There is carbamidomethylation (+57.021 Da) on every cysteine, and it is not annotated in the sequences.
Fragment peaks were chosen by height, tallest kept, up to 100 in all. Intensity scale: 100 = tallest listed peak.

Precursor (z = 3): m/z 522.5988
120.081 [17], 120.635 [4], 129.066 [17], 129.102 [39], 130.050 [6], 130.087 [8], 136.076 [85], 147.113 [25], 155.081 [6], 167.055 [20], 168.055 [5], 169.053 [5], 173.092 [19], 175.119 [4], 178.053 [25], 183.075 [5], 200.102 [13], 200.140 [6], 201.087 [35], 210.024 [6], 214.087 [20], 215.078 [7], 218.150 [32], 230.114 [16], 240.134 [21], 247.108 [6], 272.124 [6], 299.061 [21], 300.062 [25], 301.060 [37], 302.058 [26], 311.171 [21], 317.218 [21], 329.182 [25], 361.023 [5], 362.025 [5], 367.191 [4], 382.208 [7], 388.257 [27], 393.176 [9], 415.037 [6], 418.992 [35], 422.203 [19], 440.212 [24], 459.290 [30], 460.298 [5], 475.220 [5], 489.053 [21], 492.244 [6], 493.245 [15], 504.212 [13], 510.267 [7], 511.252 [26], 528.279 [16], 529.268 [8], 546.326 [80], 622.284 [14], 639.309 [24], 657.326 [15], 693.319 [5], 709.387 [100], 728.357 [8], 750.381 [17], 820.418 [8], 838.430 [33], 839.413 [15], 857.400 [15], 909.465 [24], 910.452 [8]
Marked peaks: 147.113: y(1), 218.150: y(2), 317.218: y(3), 388.257: y(4), 459.290: y(5), 546.326: y(6), 709.387: y(7), 838.430: y(8), 909.465: y(9), 329.182: b(3), 657.326: b(6), 728.357: b(7), 857.400: b(8), 129.102: y(1)-H2O, 130.087: y(1)-NH3, 200.140: y(2)-H2O, 820.418: y(8)-H2O, 240.134: b(2)-H2O, 311.171: b(3)-H2O, 440.212: b(4)-H2O, 511.252: b(5)-H2O, 639.309: b(6)-H2O, 173.092: internal-AE-CO, 183.075: internal-AE-H2O, 200.102: internal-AQ, 201.087: internal-AE, 230.114: internal-SAA, 272.124: internal-AEA, 393.176: internal-YSAA, 136.076: immonium Y
Suggested sequence: EKAEAQAQ[Deamidated]YSAAVAK (99%)
Modified residues: deamidation on Q8 | Theoretical neutral mass: 1564.7733 Da | Share of listed intensity explained: 62% | Backbone bonds with an ion: 10 of 14 | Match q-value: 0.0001 | Species: Homo sapiens | Measured neutral mass: 1564.775 Da | Residues the ladder does not order: E1-A3, E4-Q6

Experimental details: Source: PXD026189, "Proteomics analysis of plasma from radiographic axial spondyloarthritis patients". Sample origin: Homo sapiens. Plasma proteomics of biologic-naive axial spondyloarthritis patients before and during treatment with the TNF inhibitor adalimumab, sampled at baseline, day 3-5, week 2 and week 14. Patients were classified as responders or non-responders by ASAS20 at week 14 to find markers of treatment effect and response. Plasma depleted of six abundant proteins (Hu6 affinity cartridge), short SDS-PAGE migration, single band excised, trypsin digestion, label-free LC-MS/MS on Q Exactive HF. Sample conditions: material: depleted plasma; treatment: adalimumab; clinical group: axial spondyloarthritis, responder. Digestion was done with trypsin. Recorded on Q Exactive HF.